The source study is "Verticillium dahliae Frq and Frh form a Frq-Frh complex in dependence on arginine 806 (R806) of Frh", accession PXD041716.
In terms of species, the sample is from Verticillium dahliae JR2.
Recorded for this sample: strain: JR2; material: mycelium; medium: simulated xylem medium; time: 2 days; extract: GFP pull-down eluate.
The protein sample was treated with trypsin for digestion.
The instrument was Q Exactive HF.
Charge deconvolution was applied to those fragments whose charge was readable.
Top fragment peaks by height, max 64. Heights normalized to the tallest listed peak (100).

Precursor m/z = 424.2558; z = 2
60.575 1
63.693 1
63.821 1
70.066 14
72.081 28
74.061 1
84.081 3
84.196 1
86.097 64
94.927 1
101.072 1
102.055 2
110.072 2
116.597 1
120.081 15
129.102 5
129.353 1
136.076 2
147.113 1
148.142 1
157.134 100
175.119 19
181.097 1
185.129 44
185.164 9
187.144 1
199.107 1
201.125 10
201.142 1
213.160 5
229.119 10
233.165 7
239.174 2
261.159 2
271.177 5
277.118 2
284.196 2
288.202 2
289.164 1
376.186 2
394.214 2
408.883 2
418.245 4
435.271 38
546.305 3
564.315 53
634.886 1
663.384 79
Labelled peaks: y1 +R = 175.12, y2 +L = 288.20, y3 +F = 435.27, y4 +E = 564.32, y5 +V = 663.38, b2 +AL = 185.13, b3 +V = 284.20, y2-NH3 = 271.18, y3-NH3 = 418.25, y4-H2O = 546.31, a2 = 157.13, internal LV-CO = 185.16, internal VE-CO = 201.13, internal LV = 213.16, internal VE = 229.12, internal FL-CO = 233.17, internal FL = 261.16, internal EF = 277.12, internal VEF = 376.19, immonium V = 72.08, immonium L/I = 86.10, immonium E = 102.06, immonium F = 120.08
Ranked matches:
  ALVEFLR (prob. 98%)
Theoretical neutral mass: 846.4963 Da
Precursor mass error: +0.8 ppm
Matched intensity: 91%
Backbone bonds with an ion: 5 of 6
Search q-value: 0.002
Organism: Verticillium dahliae
Residues the ladder does not order: A1-L2